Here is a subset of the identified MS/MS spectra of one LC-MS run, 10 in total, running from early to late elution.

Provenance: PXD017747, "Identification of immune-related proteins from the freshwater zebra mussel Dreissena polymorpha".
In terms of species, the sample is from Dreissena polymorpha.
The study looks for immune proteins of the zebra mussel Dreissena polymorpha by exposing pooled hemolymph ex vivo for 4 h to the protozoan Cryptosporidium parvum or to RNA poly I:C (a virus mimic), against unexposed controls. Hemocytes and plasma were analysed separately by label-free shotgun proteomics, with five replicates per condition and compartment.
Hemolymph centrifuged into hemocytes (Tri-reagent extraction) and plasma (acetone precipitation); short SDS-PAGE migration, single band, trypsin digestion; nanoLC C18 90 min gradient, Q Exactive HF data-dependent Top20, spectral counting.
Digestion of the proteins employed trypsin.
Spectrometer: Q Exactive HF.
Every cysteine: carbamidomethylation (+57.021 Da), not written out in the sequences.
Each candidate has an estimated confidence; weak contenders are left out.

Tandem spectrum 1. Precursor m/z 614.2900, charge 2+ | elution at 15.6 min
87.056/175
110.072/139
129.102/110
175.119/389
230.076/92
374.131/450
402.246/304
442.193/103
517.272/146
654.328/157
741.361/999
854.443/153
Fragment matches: 175.119 -> y1 +R, 402.246 -> y3 +QV, 517.272 -> y4 +D, 654.328 -> y5 +H, 741.361 -> y6 +S, 854.443 -> y7 +I, 374.131 -> b4, 230.076 -> internal-ND, 87.056 -> imm(N), 110.072 -> imm(H)
Plausible peptides:
1. SGNDISHDQVR	almost certain, 99%
Calculated mass: 1226.5640 Da | Precursor neutral mass: 1226.565 Da

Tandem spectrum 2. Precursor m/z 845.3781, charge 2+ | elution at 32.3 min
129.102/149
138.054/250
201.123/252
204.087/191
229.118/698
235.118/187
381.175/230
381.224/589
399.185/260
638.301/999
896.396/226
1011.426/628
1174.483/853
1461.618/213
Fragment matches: 381.224 -> y3 +PHK, 638.301 -> y5 +PC, 896.396 -> y7 +EE, 1011.426 -> y8 +D, 1174.483 -> y9 +Y, 1461.618 -> y12 +TSV, 229.118 -> b2 +VE, 129.102 -> y1-18, 399.185 -> b4-18, 201.123 -> a2, 235.118 -> internal-PH
Plausible peptides:
1. VETSVYDEEPCPHK	highly likely, 90%
Calculated mass: 1688.7352 Da | Precursor neutral mass: 1688.742 Da

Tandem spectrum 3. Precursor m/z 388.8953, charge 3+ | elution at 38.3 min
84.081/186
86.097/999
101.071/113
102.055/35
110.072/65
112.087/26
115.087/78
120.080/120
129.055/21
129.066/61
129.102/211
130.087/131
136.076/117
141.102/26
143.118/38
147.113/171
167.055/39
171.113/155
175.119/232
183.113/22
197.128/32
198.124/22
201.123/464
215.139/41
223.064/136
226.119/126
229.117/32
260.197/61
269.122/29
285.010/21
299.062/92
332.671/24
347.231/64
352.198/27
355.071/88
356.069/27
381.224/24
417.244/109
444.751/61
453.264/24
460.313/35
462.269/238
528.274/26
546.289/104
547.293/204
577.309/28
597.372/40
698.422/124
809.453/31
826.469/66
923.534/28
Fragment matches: 147.113 -> y1 +K, 260.197 -> y2 +L, 347.231 -> y3 +S, 460.313 -> y4 +L, 597.372 -> y5 +H, 698.422 -> y6 +T, 923.534 -> y8 +PQ, 462.269 -> y8^2+, 171.113 -> b2 +LG, 129.102 -> y1-18, 130.087 -> y1-17, 809.453 -> y7-17, 453.264 -> y8-18^2+, 143.118 -> a2, 129.066 -> internal-GA, 183.113 -> internal-LS-18, 198.124 -> internal-PQ-28, 201.123 -> internal-LS, 226.119 -> internal-PQ, 352.198 -> internal-THL, 577.309 -> internal-PQTHL, 84.081 -> imm(K-17), 86.097 -> imm(L/I), 101.071 -> imm(Q), 110.072 -> imm(H)
Plausible peptides:
1. LGAPQTHLSLK	almost certain, 99%
Calculated mass: 1163.6663 Da | Precursor neutral mass: 1163.664 Da

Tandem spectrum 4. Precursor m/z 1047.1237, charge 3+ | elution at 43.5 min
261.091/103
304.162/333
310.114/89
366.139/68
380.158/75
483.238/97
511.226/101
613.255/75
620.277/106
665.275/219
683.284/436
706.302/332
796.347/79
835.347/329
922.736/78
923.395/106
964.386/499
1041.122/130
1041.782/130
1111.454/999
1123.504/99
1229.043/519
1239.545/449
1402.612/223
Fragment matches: 304.162 -> y2 +ER, 706.302 -> y6, 835.347 -> y7 +E, 964.386 -> y8 +E, 1111.454 -> y9 +F, 1239.545 -> y10 +K, 620.277 -> y10^2+, 1402.612 -> y11 +Y, 1229.043 -> y20^2+, 922.736 -> y23^3+ +HGD, 261.091 -> b2 +EM, 511.226 -> b4 +LH, 683.284 -> b6 +GD, 665.275 -> b6-18, 796.347 -> b14-18^2+, 483.238 -> a4, 1041.122 -> precursor-18^3+, 310.114 -> internal-HGD, 613.255 -> internal-PDRED
Plausible peptides:
1. EMLHGDPDREDVTNQYKFEEGSEEER	highly likely, 90%
Calculated mass: 3138.3473 Da | Precursor neutral mass: 3138.349 Da

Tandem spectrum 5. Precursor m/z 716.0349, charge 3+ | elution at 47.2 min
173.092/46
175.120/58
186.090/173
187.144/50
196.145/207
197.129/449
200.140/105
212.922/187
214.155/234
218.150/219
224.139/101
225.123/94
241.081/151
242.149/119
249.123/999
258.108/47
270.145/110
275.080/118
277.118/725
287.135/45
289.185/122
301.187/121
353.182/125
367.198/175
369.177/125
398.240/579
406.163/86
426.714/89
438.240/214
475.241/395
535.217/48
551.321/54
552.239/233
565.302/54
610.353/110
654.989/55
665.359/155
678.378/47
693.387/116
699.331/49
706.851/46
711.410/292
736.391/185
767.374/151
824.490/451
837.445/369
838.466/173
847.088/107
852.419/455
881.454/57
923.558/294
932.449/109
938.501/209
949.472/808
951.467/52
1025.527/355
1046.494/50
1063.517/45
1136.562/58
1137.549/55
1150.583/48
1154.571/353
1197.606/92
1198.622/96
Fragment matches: 301.187 -> y3 +PGK, 398.240 -> y4 +P, 852.419 -> y8, 426.714 -> y8^2+, 949.472 -> y9 +P, 475.241 -> y9^2+, 1063.517 -> y10 +N, 610.353 -> b6, 711.410 -> b7 +T, 824.490 -> b8 +L, 923.558 -> b9 +V, 932.449 -> y9-17, 1046.494 -> y10-17, 693.387 -> b7-18, 369.177 -> internal-PAEA, 552.239 -> internal-PPENN
Plausible peptides:
1. KPAEALTLVCNPPENNPPGK	highly likely, 90%
Calculated mass: 2145.0888 Da | Precursor neutral mass: 2145.083 Da

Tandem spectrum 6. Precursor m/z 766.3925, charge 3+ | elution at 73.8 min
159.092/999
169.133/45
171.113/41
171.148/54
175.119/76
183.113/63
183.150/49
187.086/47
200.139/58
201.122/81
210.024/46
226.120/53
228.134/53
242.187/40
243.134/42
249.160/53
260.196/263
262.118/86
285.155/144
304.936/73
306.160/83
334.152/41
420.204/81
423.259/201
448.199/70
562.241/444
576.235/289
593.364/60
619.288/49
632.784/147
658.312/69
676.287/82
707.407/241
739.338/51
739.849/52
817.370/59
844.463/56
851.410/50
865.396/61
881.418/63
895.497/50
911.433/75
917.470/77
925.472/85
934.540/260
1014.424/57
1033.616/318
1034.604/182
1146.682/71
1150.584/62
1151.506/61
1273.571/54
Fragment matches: 260.196 -> y2 +LK, 423.259 -> y3 +Y, 593.364 -> y5 +GL, 707.407 -> y6 +N, 934.540 -> y8 +NI, 1033.616 -> y9 +V, 1146.682 -> y10 +L, 925.472 -> y15^2+, 262.118 -> b3 +GGF, 448.199 -> b4 +W, 1014.424 -> b8, 576.235 -> b9^2+ +H, 632.784 -> b10^2+ +L, 739.338 -> b12^2+ +VN, 881.418 -> b15^2+ +ING, 242.187 -> y2-18, 420.204 -> a4, 171.113 -> internal-GL, 200.139 -> internal-NI-28, 228.134 -> internal-NI, 285.155 -> internal-ING, 306.160 -> internal-FW-28, 334.152 -> internal-FW, 159.092 -> imm(W)
Plausible peptides:
1. GGFWYDKCHLVNINGLYLK	almost certain, 99%
Calculated mass: 2296.1463 Da | Precursor neutral mass: 2296.156 Da

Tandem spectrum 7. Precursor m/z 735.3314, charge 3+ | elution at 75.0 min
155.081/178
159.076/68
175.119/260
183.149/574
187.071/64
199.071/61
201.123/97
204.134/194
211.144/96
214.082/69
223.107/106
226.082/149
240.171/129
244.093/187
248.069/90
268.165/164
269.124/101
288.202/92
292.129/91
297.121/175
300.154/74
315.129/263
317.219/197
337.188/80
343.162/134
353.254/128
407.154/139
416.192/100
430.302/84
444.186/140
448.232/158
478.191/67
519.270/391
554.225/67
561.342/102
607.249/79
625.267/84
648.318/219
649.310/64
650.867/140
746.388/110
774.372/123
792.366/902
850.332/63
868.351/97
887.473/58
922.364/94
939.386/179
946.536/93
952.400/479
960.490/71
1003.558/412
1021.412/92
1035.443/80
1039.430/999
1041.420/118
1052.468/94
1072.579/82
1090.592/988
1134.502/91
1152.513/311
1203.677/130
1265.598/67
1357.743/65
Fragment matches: 175.119 -> y1 +R, 288.202 -> y2 +L, 448.232 -> y3 +C, 519.270 -> y4 +A, 648.318 -> y5 +E, 792.366 -> y7 +GS, 952.400 -> y8 +C, 1039.430 -> y9 +S, 1152.513 -> y10 +L, 1265.598 -> y11 +L, 244.093 -> b2 +EN, 315.129 -> b3 +A, 625.267 -> b5 +FY, 868.351 -> b7 +QD, 939.386 -> b8 +A, 1052.468 -> b9 +L, 1021.412 -> y9-18, 1134.502 -> y10-18, 226.082 -> b2-18, 297.121 -> b3-18, 444.186 -> b4-18, 607.249 -> b5-18, 850.332 -> b7-18, 922.364 -> b8-17, 1035.443 -> b9-17, 159.076 -> internal-DA-28, 187.071 -> internal-DA, 201.123 -> internal-LS, 248.069 -> internal-SC, 292.129 -> internal-YQ, 300.154 -> internal-DAL, 407.154 -> internal-YQD, 478.191 -> internal-YQDA, 554.225 -> internal-FYQD
Plausible peptides:
1. ENAFYQDALLSCGSEACLR	almost certain, 99%
Calculated mass: 2202.9674 Da | Precursor neutral mass: 2202.972 Da

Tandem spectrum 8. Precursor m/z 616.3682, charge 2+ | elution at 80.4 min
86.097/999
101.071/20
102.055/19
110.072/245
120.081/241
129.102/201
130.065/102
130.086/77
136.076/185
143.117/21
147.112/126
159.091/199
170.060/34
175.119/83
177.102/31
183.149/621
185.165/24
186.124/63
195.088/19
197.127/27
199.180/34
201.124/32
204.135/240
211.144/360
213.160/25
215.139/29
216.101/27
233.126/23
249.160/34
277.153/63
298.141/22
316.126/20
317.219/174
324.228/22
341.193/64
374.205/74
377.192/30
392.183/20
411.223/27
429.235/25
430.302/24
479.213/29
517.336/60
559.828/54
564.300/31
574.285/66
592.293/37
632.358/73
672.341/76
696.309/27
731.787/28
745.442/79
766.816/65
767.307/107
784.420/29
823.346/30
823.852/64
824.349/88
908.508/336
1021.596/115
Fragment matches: 147.112 -> y1 +K, 204.135 -> y2 +G, 317.219 -> y3 +I, 430.302 -> y4 +I, 517.336 -> y5 +S, 632.358 -> y6 +D, 745.442 -> y7 +L, 908.508 -> y8 +Y, 1021.596 -> y9 +I, 559.828 -> y10^2+ +P, 211.144 -> b2 +LP, 324.228 -> b3 +I, 129.102 -> y1-18, 130.086 -> y1-17, 186.124 -> y2-18, 784.420 -> b7-18, 183.149 -> a2, 201.124 -> internal-SI, 249.160 -> internal-IY-28, 277.153 -> internal-IY, 374.205 -> internal-PIY, 392.183 -> internal-YLD, 429.235 -> internal-LDSI, 479.213 -> internal-YLDS, 86.097 -> imm(L/I), 136.076 -> imm(Y)
Plausible peptides:
1. LPIYLDSIIGK	almost certain, 99%
Calculated mass: 1230.7224 Da | Precursor neutral mass: 1230.722 Da

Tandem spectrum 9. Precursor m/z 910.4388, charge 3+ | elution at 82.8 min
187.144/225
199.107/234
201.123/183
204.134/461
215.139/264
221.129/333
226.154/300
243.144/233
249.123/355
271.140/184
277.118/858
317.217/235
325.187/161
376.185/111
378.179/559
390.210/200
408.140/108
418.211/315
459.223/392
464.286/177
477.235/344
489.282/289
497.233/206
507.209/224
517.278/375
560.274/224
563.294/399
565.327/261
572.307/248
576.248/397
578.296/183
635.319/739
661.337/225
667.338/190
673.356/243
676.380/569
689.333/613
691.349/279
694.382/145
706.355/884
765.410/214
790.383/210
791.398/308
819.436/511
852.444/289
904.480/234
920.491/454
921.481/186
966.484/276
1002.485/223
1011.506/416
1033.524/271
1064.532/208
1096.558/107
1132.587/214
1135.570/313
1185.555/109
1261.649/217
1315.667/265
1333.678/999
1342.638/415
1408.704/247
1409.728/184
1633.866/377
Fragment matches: 204.134 -> y2 +GK, 317.217 -> y3 +I, 464.286 -> y4 +F, 565.327 -> y5 +T, 694.382 -> y6 +E, 765.410 -> y7 +A, 852.444 -> y8 +S, 966.484 -> y9 +N, 1342.638 -> y13, 271.140 -> b4, 418.211 -> b5 +F, 517.278 -> b6 +V, 243.144 -> a4, 390.210 -> a5, 489.282 -> a6
Plausible peptides:
1. GGGVFVIGQEQDSLGGDFNSAETFIGK	highly likely, 90%
Calculated mass: 2728.2980 Da | Precursor neutral mass: 2728.295 Da
Probable co-eluting peptide: TFKVDEYVLPKFEVEIDLPSFGR [z=3] - 249.123 -> b2, 563.294 -> y5, 676.380 -> y6, 791.398 -> y7, 904.480 -> y8, 1033.524 -> y9, 1408.704 -> y12

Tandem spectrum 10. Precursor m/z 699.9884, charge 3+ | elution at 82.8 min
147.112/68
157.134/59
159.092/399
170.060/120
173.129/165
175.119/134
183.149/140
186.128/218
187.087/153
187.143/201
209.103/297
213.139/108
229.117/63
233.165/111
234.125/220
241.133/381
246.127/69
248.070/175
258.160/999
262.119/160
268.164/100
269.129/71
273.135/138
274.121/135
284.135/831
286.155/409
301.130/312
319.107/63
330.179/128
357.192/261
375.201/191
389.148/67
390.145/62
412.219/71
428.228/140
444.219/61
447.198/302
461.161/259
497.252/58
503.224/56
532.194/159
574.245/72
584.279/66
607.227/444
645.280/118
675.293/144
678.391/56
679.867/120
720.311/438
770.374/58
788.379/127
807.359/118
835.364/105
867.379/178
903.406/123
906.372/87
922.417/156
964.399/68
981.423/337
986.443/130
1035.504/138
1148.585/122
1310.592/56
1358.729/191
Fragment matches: 284.135 -> y3 +HAG, 447.198 -> y4 +Y, 607.227 -> y5 +C, 720.311 -> y6 +L, 867.379 -> y7 +F, 981.423 -> y8 +N, 286.155 -> b2 +WV, 357.192 -> b3 +A, 428.228 -> b4 +A, 675.293 -> b6 +SC, 903.406 -> b8 +VE, 964.399 -> y8-17, 497.252 -> b5-18, 986.443 -> b9-18, 258.160 -> a2, 209.103 -> internal-HA, 229.117 -> internal-VE, 234.125 -> internal-NF-28, 246.127 -> internal-LC-28, 248.070 -> internal-SC, 262.119 -> internal-NF, 273.135 -> internal-YH-28, 274.121 -> internal-LC, 301.130 -> internal-YH, 319.107 -> internal-ASC, 375.201 -> internal-INF, 389.148 -> internal-CVE, 390.145 -> internal-AASC, 461.161 -> internal-CYH, 532.194 -> internal-CYHA, 574.245 -> internal-LCYH, 159.092 -> imm(W)
Plausible peptides:
1. WVAASCVETINFLCYHAG	almost certain, 99%
Calculated mass: 2096.9448 Da | Precursor neutral mass: 2096.943 Da